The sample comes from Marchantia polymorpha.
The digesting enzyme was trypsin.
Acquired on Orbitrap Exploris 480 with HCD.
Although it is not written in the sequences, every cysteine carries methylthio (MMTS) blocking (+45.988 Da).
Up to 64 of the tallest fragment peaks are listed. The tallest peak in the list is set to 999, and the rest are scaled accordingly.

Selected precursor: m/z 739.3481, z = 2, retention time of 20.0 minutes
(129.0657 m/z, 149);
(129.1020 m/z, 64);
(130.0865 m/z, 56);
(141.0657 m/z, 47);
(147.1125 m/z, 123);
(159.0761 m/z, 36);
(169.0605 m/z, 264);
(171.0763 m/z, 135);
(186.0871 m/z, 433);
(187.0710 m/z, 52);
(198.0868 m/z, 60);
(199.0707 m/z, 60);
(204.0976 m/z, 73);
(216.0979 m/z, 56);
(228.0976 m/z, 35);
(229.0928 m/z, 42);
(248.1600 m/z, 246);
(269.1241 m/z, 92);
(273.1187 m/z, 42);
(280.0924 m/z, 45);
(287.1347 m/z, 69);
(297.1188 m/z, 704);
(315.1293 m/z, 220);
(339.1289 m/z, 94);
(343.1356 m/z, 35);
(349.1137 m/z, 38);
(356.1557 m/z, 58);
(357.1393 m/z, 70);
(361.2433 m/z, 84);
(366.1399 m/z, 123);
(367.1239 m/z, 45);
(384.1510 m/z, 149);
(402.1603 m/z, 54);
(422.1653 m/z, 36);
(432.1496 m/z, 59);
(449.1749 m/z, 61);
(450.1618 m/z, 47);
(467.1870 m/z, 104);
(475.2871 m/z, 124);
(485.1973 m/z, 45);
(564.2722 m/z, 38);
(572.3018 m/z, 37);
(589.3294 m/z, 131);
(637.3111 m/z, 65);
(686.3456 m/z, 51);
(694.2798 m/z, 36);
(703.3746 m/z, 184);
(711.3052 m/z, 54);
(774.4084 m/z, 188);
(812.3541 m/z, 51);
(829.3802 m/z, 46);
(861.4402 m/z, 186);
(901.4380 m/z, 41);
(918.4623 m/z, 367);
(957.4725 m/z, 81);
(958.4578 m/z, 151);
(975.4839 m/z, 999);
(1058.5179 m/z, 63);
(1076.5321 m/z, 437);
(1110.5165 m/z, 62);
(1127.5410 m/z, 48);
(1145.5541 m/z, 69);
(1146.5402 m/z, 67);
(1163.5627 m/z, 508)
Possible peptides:
- EGQSTGGSANNNLTK, 99%
Molecular formula: C57H96N20O26
Monoisotopic mass: 1476.6805 Da
Cleavages seen: 13 of 14
Residues the ladder does not order: E1-G2
Assigned peaks:
- y10, 975.4839
- b3-18, 297.1188
- y12, 1163.5627
- y11, 1076.5321
- internal GQ, 186.0871
- y9, 918.4623
- b2-18, 169.0605
- y2, 248.1600
- b3, 315.1293
- y7, 774.4084
- y8, 861.4402
- y6, 703.3746
- y10-17, 958.4578
- b4-18, 384.1510
- y5, 589.3294
- y4, 475.2871
- y1, 147.1125
- y3, 361.2433
- y10-18, 957.4725
- a3, 287.1347
- y12-18, 1145.5541
- y12-17, 1146.5402
- y13-18^2, 637.3111
- y1-18, 129.1020
- y11-18, 1058.5179
- internal QS-18, 198.0868
- internal QS, 216.0979
- y1-17, 130.0865
- b4, 402.1603
- b2, 187.0710
- y6-17, 686.3456
- b5-18, 485.1973
- internal GQS, 273.1187
- internal NN, 229.0928
- y9-17, 901.4380
- y5-17, 572.3018
- a2, 159.0761
- internal NNN, 343.1356